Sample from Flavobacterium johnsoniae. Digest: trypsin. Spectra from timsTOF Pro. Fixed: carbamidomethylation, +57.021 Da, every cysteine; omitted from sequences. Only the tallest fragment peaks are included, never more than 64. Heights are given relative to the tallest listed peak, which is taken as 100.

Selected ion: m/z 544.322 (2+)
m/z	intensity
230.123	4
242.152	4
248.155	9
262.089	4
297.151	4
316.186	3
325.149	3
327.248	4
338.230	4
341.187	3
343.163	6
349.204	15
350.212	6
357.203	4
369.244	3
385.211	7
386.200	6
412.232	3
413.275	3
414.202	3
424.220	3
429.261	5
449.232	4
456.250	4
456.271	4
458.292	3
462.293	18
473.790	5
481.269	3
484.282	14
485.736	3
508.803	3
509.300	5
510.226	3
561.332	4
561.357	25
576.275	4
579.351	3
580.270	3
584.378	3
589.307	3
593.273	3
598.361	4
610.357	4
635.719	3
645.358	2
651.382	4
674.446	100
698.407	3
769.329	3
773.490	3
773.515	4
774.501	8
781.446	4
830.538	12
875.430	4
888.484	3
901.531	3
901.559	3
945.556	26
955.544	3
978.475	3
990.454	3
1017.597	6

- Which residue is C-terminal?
  K, lysine.

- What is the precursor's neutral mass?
  (m/z − 1.00728) × 2 = 1086.629 Da.

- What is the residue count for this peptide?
  Peptide length = 11 residues.

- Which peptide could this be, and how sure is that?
  #1 AAN(deam)GVIVITTK: secure, 99%

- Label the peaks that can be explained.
  349.20 is y3, 462.29 is y4, 561.36 is y5, 674.45 is y6, 773.52 is y7, 830.54 is y8, 945.56 is y9, 508.80 is y10^2, 414.20 is b5, 316.19 is int. ITT, 343.16 is int. AN(deam)GV, 385.21 is int. N(deam)GVI

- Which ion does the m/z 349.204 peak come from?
  m/z 349.204 is identified as y3, representing the last 3 residues (TTK), charge 1+.

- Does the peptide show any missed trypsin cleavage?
  No missed cleavages.

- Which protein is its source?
  TonB-linked outer membrane protein, SusC/RagA family (BKM63_14205, A0A1J7BSJ3), residues 359 to 369; it is shared, with other genes numbering 2.